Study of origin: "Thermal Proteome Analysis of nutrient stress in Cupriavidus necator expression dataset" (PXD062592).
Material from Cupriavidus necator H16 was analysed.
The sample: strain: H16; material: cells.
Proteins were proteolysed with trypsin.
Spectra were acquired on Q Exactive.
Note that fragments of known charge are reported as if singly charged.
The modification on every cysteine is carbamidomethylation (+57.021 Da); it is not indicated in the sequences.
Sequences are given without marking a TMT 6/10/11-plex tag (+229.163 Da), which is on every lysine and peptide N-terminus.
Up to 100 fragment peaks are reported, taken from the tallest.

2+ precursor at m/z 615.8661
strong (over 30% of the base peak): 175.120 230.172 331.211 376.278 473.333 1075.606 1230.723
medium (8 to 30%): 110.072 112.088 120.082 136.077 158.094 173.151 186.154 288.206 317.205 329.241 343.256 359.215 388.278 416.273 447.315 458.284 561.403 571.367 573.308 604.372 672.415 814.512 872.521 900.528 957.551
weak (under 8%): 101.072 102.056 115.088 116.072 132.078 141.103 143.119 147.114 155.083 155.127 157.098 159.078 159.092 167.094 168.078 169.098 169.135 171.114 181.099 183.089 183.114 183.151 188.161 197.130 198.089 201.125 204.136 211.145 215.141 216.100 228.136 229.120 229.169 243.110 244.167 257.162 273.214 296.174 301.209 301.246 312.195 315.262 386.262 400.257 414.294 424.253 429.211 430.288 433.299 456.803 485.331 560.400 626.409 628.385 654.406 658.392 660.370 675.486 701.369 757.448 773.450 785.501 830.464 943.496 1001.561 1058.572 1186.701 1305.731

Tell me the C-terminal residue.
Arginine (R)

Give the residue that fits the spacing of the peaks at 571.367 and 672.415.
The step is 101.048; threonine (T) has residue mass 101.048 and matches it.

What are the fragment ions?
230.172 (cleaved tag), 1230.723 (prec), 331.211 (y3), 175.120 (y1), 359.215 (b1), 458.284 (b2), 900.528 (b6), 158.094 (y1-17), 672.415 (b4), 571.367 (b3), 872.521 (y8), 957.551 (b7), 112.088 (imm. R-17), 102.056 (imm. E), 654.406 (b4-18), 430.288 (a2), 660.370 (y6), 257.162 (y2-17), 773.450 (y7), 785.501 (b5), 429.211 (y4-17)

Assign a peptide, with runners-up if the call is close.
EVITIDGVR
Estimated probability: 99%